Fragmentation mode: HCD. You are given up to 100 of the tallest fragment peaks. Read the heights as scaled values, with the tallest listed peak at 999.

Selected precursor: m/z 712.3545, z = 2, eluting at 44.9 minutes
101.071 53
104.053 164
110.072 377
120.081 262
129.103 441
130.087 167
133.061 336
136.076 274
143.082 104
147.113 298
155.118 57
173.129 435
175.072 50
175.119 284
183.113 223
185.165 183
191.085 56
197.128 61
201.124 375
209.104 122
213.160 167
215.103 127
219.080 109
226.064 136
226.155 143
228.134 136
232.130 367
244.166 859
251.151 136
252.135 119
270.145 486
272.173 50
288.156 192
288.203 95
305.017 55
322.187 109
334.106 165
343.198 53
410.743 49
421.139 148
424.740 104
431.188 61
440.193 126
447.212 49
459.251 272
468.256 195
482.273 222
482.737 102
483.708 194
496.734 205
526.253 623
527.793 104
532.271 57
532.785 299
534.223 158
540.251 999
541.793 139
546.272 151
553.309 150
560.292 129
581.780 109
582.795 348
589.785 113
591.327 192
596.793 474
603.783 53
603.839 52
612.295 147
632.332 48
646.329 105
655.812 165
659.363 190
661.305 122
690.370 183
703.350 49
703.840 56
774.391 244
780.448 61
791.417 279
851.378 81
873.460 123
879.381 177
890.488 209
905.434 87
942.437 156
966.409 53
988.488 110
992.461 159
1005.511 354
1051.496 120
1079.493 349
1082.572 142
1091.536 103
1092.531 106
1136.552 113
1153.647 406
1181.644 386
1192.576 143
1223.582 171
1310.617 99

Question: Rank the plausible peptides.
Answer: LSSMDVTHAHLVN
Confidence: confident, 99%

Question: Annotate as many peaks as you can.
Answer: Imm-M 104.053, Imm-H 110.072, y1+ 133.061, a2+ 173.129, int(SS) 175.072, b2-H2O+ 183.113, int(LV-CO) 185.165, int(SM-CO) 191.085, b2+ 201.124, int(HA) 209.104, int(LV) 213.160, y2-NH3+ 215.103, int(SM) 219.080, y2+ 232.130, int(HL) 251.151, b3-H2O+ 270.145, b3+ 288.156, int(AHL) 322.187, int(SMD) 334.106, int(SSMD) 421.139, int(THAH) 447.212, y4+ 482.273, b5+ 534.223, b10++ 540.251, y5+ 553.309, b11++ 596.793, y11-NH3++ 603.783, y11++ 612.295, b12++ 646.329, y12++ 655.812, y6+ 690.370, parent-H2O++ 703.350, parent-NH3++ 703.840, y7-NH3+ 774.391, y7+ 791.417, y8-NH3+ 873.460, y8+ 890.488, b9+ 942.437, y9-NH3+ 988.488, y9+ 1005.511, a10+ 1051.496, b10+ 1079.493, y10+ 1136.552, b11+ 1192.576, y11+ 1223.582, y12+ 1310.617

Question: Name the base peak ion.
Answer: The ion observed at m/z 540.251 is b10++. It represents the first 10 residues (LSSMDVTHAH), charge 2+.

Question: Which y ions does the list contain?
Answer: y1, y2, y4, y5, y6, y7, y8, y9, y10, y11 and y12.